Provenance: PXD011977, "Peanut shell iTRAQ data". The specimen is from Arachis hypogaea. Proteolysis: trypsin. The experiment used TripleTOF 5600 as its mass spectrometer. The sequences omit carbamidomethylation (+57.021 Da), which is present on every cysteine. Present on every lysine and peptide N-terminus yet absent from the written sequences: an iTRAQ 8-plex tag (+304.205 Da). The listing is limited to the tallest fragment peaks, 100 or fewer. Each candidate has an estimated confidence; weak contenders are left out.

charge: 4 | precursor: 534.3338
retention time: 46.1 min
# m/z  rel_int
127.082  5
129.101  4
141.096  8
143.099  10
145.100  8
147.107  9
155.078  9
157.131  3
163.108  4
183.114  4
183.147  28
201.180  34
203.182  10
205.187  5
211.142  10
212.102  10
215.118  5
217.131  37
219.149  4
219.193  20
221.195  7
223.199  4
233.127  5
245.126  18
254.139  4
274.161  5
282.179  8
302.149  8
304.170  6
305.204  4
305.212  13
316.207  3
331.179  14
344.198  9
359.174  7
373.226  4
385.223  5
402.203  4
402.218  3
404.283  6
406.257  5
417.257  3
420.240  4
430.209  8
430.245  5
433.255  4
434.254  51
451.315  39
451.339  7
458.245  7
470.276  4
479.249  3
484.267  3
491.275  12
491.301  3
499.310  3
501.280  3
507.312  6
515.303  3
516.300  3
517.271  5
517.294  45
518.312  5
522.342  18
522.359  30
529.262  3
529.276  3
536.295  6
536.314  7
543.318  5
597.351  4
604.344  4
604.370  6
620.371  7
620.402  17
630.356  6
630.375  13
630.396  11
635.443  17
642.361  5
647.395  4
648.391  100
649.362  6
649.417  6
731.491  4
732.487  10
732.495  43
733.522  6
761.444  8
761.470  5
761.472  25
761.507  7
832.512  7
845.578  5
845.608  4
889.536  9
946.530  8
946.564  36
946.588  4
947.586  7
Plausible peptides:
1) ETLIAGGPFVLPLAK, 99%
Elemental formula: C87[13C]14H168N22[15N]2O25 | Bond coverage: 11 of 14 | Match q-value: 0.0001 | Residues whose order the peaks leave open: T2-L3, P8-V10
Peaks accounted for: 212.10 -> internal GGP, 302.15 -> internal GPF, 305.21 -> tag ion, 344.20 -> internal PFV, 359.17 -> internal GGPF, 406.26 -> a(1), 434.25 -> b(1), 451.32 -> y(1), 507.31 -> a(2), 517.29 -> b(2)-H2O, 522.36 -> y(2), 620.40 -> a(3), 630.38 -> b(3)-H2O, 635.44 -> y(3), 648.39 -> b(3), 732.50 -> y(4), 761.47 -> b(4), 832.51 -> b(5), 845.58 -> y(5), 889.54 -> b(6), 946.56 -> b(7)